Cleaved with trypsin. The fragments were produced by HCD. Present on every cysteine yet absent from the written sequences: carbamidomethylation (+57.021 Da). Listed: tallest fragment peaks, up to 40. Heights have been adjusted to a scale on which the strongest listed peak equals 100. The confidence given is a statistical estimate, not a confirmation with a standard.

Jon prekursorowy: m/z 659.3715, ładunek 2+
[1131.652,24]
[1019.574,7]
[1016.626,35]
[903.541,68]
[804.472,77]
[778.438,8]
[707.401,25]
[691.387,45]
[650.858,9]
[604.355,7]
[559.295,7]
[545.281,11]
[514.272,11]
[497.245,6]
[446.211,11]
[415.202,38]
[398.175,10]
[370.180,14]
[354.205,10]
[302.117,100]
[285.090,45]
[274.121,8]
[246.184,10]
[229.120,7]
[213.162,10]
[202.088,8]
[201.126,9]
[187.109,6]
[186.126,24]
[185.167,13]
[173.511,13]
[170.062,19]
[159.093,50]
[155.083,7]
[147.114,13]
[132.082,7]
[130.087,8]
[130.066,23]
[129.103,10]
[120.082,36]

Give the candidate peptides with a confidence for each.
WDIVLSNMLVK (99%)

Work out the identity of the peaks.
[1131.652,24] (y10)
[1019.574,7] (?)
[1016.626,35] (y9)
[903.541,68] (y8)
[804.472,77] (y7)
[778.438,8] (?)
[707.401,25] (?)
[691.387,45] (y6)
[650.858,9] (p-NH3 2+)
[604.355,7] (y5)
[559.295,7] (?)
[545.281,11] (?)
[514.272,11] (b4)
[497.245,6] (?)
[446.211,11] (internal LSNM)
[415.202,38] (b3)
[398.175,10] (?)
[370.180,14] (?)
[354.205,10] (?)
[302.117,100] (b2)
[285.090,45] (?)
[274.121,8] (a2)
[246.184,10] (y2)
[229.120,7] (internal DI)
[213.162,10] (internal IV)
[202.088,8] (?)
[201.126,9] (internal LS)
[187.109,6] (?)
[186.126,24] (?)
[185.167,13] (internal IV-CO)
[173.511,13] (?)
[170.062,19] (?)
[159.093,50] (Imm-W)
[155.083,7] (?)
[147.114,13] (y1)
[132.082,7] (?)
[130.087,8] (y1-NH3)
[130.066,23] (?)
[129.103,10] (y1-H2O)
[120.082,36] (?)

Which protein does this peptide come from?
MICOS complex subunit MIC10 (MIC10, Q96VH5), residues 34 to 44.